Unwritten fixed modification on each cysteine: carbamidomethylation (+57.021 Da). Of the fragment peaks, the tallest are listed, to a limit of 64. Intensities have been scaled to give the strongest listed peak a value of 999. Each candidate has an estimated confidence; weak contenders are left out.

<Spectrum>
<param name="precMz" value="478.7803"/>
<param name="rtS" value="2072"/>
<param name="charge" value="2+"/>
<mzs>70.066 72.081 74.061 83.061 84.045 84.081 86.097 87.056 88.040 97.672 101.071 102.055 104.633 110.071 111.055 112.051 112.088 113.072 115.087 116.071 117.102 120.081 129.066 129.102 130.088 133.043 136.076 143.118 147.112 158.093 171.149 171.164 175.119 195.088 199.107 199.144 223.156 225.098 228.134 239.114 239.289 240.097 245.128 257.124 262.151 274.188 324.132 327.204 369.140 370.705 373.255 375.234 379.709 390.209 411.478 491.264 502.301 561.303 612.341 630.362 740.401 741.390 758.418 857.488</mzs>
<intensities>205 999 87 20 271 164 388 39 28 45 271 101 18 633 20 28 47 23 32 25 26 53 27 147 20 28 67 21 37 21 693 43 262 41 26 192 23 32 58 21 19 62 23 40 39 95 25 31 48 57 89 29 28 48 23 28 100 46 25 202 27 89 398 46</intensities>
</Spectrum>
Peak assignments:
m/z 175.119: y1
m/z 274.188: y2
m/z 373.255: y3
m/z 502.301: y4
m/z 630.362: y5
m/z 758.418: y6
m/z 379.709: y6(2+)
m/z 857.488: y7
m/z 199.144: b2
m/z 327.204: b3
m/z 158.093: y1-NH3
m/z 612.341: y5-H2O
m/z 740.401: y6-H2O
m/z 741.390: y6-NH3
m/z 370.705: y6-H2O(2+)
m/z 171.149: a2
m/z 228.134: internal-VQ
m/z 257.124: internal-QQ
m/z 72.081: imm. V
m/z 84.045: imm. E-H2O
m/z 101.071: imm. Q
m/z 102.055: imm. E
m/z 112.088: imm. R-NH3
Putative peptide: VVQQEVVR
Confidence in the match: 99%
Modifications: none
Formula: C41H73N13O13
Calculated monoisotopic mass: 955.5451 Da
Precursor error: +1.0 ppm
Explained intensity: 60%
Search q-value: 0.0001
Source protein: Periplakin (PPL, O60437)
Protein positions: 1350-1357
Protein's organism: Homo sapiens
Order not shown by the fragments: none

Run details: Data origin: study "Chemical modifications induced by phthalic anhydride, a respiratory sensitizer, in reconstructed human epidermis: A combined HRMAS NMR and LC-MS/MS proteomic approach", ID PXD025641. Origin (species): Homo sapiens. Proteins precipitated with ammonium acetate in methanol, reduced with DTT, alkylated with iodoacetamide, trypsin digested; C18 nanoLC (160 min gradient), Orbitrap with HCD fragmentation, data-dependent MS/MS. Sample details: material: reconstructed human epidermis; treatment: phthalic anhydride (13C). The digest was prepared with trypsin. The measurements were made on Q Exactive HF.